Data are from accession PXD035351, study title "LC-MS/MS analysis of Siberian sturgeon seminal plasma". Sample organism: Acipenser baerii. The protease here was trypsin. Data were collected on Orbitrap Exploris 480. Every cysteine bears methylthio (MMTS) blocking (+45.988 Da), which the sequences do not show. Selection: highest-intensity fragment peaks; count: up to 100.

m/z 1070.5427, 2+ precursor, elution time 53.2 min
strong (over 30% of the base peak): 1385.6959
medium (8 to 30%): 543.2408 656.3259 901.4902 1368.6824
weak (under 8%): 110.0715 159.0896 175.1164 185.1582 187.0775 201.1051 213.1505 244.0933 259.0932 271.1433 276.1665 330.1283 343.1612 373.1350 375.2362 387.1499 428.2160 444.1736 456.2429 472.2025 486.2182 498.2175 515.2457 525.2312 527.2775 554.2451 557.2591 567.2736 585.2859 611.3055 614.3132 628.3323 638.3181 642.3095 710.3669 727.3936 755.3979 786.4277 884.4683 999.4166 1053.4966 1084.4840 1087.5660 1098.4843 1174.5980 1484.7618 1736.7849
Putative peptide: IVGGEEAVPNSWPW[Oxidation]QVSLR
Reliability: 60%
Lower-ranked matches: IVGGEEAVPNSWP[Oxidation]WQVSLR (prob. 15%); anything else (prob. 25%)
Observed mass: 2139.071 Da
Peak identities, taking the likeliest candidate: [(159.0896, "imm. W"), (175.1164, "y1"), (244.0933, "internal GGE"), (259.0932, "internal EE"), (330.1283, "internal EEA"), (343.1612, "internal VGGE"), (373.1350, "internal GGEE"), (375.2362, "y3"), (387.1499, "internal GEEA"), (456.2429, "b5"), (567.2736, "b6-H2O"), (585.2859, "b6"), (628.3323, "a7"), (638.3181, "b7-H2O"), (656.3259, "b7"), (727.3936, "a8"), (755.3979, "b8"), (786.4277, "y6-H2O"), (884.4683, "y7-NH3"), (901.4902, "y7"), (1087.5660, "y8"), (1174.5980, "y9"), (1368.6824, "y11-NH3"), (1385.6959, "y11"), (1484.7618, "y12")]